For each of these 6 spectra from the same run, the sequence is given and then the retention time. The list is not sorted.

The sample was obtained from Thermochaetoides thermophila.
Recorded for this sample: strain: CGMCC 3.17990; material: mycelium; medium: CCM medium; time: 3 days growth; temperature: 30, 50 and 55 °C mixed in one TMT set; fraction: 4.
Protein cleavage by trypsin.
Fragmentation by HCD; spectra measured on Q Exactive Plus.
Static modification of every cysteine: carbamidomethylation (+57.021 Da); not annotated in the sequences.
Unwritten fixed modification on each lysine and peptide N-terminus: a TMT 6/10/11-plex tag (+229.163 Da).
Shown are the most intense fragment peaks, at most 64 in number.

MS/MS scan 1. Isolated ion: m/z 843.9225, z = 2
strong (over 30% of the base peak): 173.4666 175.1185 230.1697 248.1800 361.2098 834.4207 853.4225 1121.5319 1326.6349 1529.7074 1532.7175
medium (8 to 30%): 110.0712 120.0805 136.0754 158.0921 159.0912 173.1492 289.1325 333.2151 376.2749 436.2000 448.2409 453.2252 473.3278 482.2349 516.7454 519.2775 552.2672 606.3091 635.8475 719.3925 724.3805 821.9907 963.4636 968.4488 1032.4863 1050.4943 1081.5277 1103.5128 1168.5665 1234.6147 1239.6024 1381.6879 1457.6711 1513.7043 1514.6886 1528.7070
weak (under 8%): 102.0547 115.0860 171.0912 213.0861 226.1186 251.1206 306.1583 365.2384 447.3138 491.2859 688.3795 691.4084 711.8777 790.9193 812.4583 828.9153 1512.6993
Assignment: MSASIDESAIFMR
Probability: 99%
Matched peaks: imm. E (102.0547), imm. F (120.0805), y1-NH3 (158.0921), y1 (175.1185), tag ion (230.1697), y2-NH3 (289.1325), y2 (306.1583), a1 (333.2151), b1 (361.2098), y3-NH3 (436.2000), b2 (448.2409), y3 (453.2252), a3 (491.2859), b3 (519.2775), b4 (606.3091), b5 (719.3925), y6 (724.3805), b6 (834.4207), y7 (853.4225), b7 (963.4636), y8 (968.4488), b8-H2O (1032.4863), b8 (1050.4943), y9 (1081.5277), b9-H2O (1103.5128), b9 (1121.5319), y10 (1168.5665), b10 (1234.6147), y11 (1239.6024), y12 (1326.6349), b11 (1381.6879)
Eluted at 28.0 min

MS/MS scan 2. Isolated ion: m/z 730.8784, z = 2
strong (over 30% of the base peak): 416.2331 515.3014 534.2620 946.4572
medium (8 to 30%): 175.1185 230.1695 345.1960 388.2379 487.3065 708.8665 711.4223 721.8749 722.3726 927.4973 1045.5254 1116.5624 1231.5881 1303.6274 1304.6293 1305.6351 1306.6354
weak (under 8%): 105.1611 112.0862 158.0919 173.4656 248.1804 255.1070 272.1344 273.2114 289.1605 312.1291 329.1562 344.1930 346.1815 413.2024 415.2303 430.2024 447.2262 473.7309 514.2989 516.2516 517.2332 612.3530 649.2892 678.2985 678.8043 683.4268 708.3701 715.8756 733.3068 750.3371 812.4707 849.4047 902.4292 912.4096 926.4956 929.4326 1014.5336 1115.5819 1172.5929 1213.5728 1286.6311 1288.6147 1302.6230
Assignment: DAVPVTDSTGNR
Probability: 99%
Matched peaks: imm. R-NH3 (112.0862), y1-NH3 (158.0919), y1 (175.1185), tag ion (230.1695), y2-NH3 (272.1344), y2 (289.1605), y3-NH3 (329.1562), b1 (345.1960), y3 (346.1815), a2 (388.2379), int PVTD (413.2024), b2 (416.2331), y4-NH3 (430.2024), y4 (447.2262), y9++ (473.7309), a3 (487.3065), b3 (515.3014), y5-H2O (516.2516), y5-NH3 (517.2332), y5 (534.2620), b4 (612.3530), y6 (649.2892), a5 (683.4268), b5 (711.4223), prec-H2O++ (721.8749), prec-NH3++ (722.3726), y7-NH3 (733.3068), y7 (750.3371), b6 (812.4707), y8 (849.4047), b7 (927.4973), y9-NH3 (929.4326), y9 (946.4572), b8 (1014.5336), y10 (1045.5254), b9 (1115.5819), y11 (1116.5624), b10 (1172.5929), b11 (1286.6311)
Eluted at 10.7 min

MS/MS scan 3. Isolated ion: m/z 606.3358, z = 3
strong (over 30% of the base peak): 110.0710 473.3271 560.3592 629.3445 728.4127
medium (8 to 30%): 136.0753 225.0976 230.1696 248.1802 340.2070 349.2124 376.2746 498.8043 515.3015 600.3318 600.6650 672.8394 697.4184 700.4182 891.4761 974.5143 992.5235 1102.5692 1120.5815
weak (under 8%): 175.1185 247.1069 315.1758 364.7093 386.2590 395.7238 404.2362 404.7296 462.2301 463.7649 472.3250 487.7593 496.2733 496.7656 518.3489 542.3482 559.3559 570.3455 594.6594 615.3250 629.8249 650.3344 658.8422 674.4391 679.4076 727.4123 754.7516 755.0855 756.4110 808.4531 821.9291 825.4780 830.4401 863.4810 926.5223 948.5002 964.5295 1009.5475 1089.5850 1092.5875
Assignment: GVENVYTQHSPK
Probability: 99%
Matched peaks: imm. H (110.0710), imm. Y (136.0753), int HS (225.0976), tag ion (230.1696), y4-H2O++ (340.2070), y4++ (349.2124), y1 (376.2746), b2 (386.2590), y5-H2O++ (404.2362), y5-NH3++ (404.7296), y6++ (463.7649), y2 (473.3271), b3 (515.3015), y3-H2O (542.3482), y3 (560.3592), prec-H2O+++ (600.3318), prec-NH3+++ (600.6650), b4 (629.3445), b10++ (672.8394), y4-H2O (679.4076), y4 (697.4184), a5 (700.4182), b5 (728.4127), y5-NH3 (808.4531), y5 (825.4780), a6 (863.4810), b6 (891.4761), y6 (926.5223), a7 (964.5295), b7-H2O (974.5143), b7 (992.5235), y7 (1089.5850), a8 (1092.5875), b8-H2O (1102.5692), b8 (1120.5815)
Eluted at 12.8 min

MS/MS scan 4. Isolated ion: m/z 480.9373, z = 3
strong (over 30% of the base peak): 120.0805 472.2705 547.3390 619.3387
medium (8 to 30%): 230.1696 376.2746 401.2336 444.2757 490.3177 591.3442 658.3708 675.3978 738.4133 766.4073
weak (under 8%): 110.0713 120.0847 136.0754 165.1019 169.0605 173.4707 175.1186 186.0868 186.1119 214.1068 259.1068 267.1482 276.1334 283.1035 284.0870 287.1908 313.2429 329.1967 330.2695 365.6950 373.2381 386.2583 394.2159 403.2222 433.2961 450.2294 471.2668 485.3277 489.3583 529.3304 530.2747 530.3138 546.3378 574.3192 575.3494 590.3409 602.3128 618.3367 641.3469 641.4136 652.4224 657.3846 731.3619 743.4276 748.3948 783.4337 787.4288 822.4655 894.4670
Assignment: GNAFFQGNK
Probability: 99%
Matched peaks: imm. F (120.0805), int NA (186.0868), tag ion (230.1696), int FQ (276.1334), b1 (287.1908), a2 (373.2381), y1 (376.2746), b2 (401.2336), y5-NH3++ (403.2222), a3 (444.2757), b3 (472.2705), y2 (490.3177), y3-H2O (529.3304), y3-NH3 (530.3138), y3 (547.3390), a4 (591.3442), b4-NH3 (602.3128), b4 (619.3387), y4-H2O (657.3846), y4-NH3 (658.3708), y4 (675.3978), a5 (738.4133), b5-H2O (748.3948), b5 (766.4073), y5 (822.4655), b6 (894.4670)
Eluted at 19.5 min

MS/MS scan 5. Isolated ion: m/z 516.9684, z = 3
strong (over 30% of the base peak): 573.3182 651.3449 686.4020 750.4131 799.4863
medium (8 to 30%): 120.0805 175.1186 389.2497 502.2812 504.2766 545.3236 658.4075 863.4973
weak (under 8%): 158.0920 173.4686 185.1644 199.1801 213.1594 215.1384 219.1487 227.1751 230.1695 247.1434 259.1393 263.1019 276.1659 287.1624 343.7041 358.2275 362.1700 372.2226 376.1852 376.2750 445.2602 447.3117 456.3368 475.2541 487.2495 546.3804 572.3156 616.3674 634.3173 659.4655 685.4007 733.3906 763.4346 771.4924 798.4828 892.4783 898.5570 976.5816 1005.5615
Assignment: GASGALLVFDLTR
Probability: 99%
Matched peaks: imm. F (120.0805), y1-NH3 (158.0920), y1 (175.1186), int LV-CO (185.1644), int LL-CO (199.1801), int LV (213.1594), int LT (215.1384), int VF-CO (219.1487), int LL (227.1751), tag ion (230.1695), int VF (247.1434), y2-NH3 (259.1393), int FD (263.1019), y2 (276.1659), b2 (358.2275), int VFD (362.1700), y3-NH3 (372.2226), int FDL (376.1852), y3 (389.2497), b3 (445.2602), int LVFD (475.2541), y4-NH3 (487.2495), b4 (502.2812), y4 (504.2766), a5 (545.3236), b5 (573.3182), y5-NH3 (634.3173), y5 (651.3449), a6 (658.4075), b6 (686.4020), y6-NH3 (733.3906), y6 (750.4131), a7 (771.4924), b7 (799.4863), y7 (863.4973), b8 (898.5570), y8 (976.5816)
Eluted at 33.0 min

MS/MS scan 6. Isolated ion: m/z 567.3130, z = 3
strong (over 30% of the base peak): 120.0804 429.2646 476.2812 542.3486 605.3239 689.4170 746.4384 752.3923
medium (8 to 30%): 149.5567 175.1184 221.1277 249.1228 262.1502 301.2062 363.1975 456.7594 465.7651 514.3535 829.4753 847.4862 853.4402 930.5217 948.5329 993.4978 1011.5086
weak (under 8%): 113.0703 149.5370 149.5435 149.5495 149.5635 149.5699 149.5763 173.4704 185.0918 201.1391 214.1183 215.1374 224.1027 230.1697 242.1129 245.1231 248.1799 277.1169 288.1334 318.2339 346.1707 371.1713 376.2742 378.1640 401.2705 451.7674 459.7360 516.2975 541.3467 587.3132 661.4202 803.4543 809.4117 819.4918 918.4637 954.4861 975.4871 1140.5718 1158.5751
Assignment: AQIFGTTFEITSR
Probability: 99%
Matched peaks: imm. F (120.0804), y1 (175.1184), int IT (215.1374), int TF-CO (221.1277), tag ion (230.1697), y2-NH3 (245.1231), int TF (249.1228), y2 (262.1502), int FE (277.1169), b1 (301.2062), y3-NH3 (346.1707), y3 (363.1975), int TFE (378.1640), a2 (401.2705), b2 (429.2646), y4 (476.2812), a3 (514.3535), b3 (542.3486), y5-H2O (587.3132), y5 (605.3239), a4 (661.4202), b4 (689.4170), b5 (746.4384), y6 (752.3923), a6 (819.4918), b6-H2O (829.4753), b6 (847.4862), y7 (853.4402), b7-H2O (930.5217), b7 (948.5329), y8 (954.4861), y9-H2O (993.4978), y9 (1011.5086), y10-H2O (1140.5718), y10 (1158.5751)
Eluted at 28.7 min